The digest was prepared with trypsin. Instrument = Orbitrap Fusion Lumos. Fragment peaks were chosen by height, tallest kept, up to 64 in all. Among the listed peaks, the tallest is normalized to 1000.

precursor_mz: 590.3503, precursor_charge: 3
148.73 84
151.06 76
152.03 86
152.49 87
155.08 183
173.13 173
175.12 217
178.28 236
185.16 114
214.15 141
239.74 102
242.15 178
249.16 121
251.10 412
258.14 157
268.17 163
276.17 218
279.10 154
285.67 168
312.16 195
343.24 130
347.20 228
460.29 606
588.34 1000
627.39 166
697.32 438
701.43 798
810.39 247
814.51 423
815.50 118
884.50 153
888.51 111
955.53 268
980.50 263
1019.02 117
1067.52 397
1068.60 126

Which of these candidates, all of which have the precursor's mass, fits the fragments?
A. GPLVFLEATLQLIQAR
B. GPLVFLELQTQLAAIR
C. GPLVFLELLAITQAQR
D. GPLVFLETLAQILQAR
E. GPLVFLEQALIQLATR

(E)

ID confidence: almost certain
Annotated peaks: y1+ 175.12, y2+ 276.17, y3+ 347.20, y4+ 460.29, y5+ 588.34, y6+ 701.43, y7+ 814.51, b2+ 155.08, b3+ 268.17, b6+ 627.39, b8+ 884.50, b9+ 955.53, b10+ 1068.60, y5-H2O++ 285.67, int IQ 242.15